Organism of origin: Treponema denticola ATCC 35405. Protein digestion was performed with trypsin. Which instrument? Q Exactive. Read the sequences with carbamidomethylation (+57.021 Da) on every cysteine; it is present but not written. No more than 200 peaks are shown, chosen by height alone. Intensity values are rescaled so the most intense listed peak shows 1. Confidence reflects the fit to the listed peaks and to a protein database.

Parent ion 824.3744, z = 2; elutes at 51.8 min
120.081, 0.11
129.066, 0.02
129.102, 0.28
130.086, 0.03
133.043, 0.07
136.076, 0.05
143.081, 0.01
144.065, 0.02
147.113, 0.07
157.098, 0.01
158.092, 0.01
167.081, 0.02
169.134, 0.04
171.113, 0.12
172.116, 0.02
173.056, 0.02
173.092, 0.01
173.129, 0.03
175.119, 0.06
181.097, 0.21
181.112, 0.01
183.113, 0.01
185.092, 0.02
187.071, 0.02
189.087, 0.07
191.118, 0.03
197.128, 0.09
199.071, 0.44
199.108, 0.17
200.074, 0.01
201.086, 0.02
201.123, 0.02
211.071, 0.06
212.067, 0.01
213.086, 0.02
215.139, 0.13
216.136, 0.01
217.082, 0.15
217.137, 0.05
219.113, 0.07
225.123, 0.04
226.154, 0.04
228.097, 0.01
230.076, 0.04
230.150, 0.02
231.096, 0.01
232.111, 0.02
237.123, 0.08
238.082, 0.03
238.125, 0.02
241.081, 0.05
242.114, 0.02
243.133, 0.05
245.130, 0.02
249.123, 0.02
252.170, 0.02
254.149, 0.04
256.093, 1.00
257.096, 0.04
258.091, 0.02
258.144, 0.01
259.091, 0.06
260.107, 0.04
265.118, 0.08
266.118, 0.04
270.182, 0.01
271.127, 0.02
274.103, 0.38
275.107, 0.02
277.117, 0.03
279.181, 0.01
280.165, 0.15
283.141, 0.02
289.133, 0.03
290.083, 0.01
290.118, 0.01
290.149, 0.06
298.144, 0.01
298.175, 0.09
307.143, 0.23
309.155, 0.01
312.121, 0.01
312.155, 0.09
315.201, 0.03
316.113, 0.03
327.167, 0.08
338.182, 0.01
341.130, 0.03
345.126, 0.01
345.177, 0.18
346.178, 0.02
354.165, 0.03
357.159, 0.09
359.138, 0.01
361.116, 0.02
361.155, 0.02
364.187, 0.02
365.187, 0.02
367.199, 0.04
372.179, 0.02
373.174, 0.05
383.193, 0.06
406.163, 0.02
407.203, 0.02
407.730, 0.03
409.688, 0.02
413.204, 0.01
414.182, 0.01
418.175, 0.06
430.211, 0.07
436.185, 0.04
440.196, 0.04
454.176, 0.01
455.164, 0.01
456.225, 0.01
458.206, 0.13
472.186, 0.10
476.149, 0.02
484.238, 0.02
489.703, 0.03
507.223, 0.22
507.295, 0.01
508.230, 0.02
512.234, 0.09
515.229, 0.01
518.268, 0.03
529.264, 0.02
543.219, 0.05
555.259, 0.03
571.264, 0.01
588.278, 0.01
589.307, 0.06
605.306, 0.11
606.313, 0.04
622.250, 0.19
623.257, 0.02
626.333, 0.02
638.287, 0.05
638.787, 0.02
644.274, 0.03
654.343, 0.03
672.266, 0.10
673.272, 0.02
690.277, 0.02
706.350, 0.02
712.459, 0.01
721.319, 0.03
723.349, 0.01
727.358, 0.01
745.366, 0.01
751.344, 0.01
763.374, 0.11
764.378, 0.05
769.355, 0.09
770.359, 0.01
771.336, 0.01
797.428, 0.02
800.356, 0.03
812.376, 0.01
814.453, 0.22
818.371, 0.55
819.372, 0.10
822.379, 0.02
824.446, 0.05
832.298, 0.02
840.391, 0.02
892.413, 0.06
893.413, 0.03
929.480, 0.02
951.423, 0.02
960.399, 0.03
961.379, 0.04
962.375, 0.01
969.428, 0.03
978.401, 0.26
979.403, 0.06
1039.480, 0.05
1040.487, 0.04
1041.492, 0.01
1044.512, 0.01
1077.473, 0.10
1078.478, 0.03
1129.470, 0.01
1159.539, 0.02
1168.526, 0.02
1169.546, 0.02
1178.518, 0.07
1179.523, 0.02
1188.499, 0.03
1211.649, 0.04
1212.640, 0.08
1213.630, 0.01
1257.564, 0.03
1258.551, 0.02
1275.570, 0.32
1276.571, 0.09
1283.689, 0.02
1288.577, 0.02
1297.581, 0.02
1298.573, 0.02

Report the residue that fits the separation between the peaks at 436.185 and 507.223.
With a residue mass of 71.037, alanine (A) matches the gap of 71.038.

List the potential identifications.
DTGVPTVCPVDAECK
ID confidence: high
Lower-ranked matches: none

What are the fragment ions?
y1-18 = 129.102, y1-17 = 130.086, imm. C(cam) = 133.043, y1 = 147.113, int(GV) = 157.098, int(VP-28) = 169.134, int(PT-28) = 171.113, int(PT-28) M+1 = 172.116, int(AE-28) = 173.092, int(TV-28) = 173.129, int(PT-18) = 181.097, int(TV-18) = 183.113, int(DA) = 187.071, a2 = 189.087, int(VP) = 197.128, b2-18 = 199.071, int(PT) = 199.108, b2-18 M+1 = 200.074, int(AE) = 201.086, int(TV) = 201.123, b2 = 217.082, int(VC-28) = 232.111, int(GVP) = 254.149, b3-18 = 256.093, b3-18 M+1 = 257.096, int(CP) = 258.091, int(TGV) = 258.144, int(VC) = 260.107, b3 = 274.103, b3 M+1 = 275.107, int(VPT-18) = 280.165, y2-18 = 289.133, int(EC) = 290.083, y2-17 = 290.118, int(VPT) = 298.175, y2 = 307.143, int(PVD) = 312.155, int(DAE) = 316.113, a4 = 345.177, a4 M+1 = 346.178, int(VCP) = 357.159, int(AEC) = 361.116, int(TVC) = 361.155, b4 = 373.174, int(PVDA) = 383.193, y7^2 = 409.688, y3-18 = 418.175, y3 = 436.185, int(VCPV) = 456.225, int(PTVC) = 458.206, int(CPVD) = 472.186, y8^2 = 489.703, y4 = 507.223, y4 M+1 = 508.230, int(PVDAE) = 512.234, int(PTVCP) = 555.259, y5 = 622.250, y5 M+1 = 623.257, y11^2 = 638.287, y11^2 M+1 = 638.787, int(PVDAEC) = 672.266, int(PVDAEC) M+1 = 673.272, y6 = 721.319, y7-18 = 800.356, y7 = 818.371, y7 M+1 = 819.372, y8-18 = 960.399, y8-17 = 961.379, y8-17 M+1 = 962.375, y8 = 978.401, y8 M+1 = 979.403, y9 = 1077.473, y9 M+1 = 1078.478, y10 = 1178.518, y10 M+1 = 1179.523, y11-18 = 1257.564, y11-17 = 1258.551, y11 = 1275.570, y11 M+1 = 1276.571

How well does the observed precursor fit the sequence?
Calculated m/z: 824.3713; error: +3.8 ppm.

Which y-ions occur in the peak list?
y1, y2, y3, y4, y5, y6, y7, y8, y9, y10 and y11.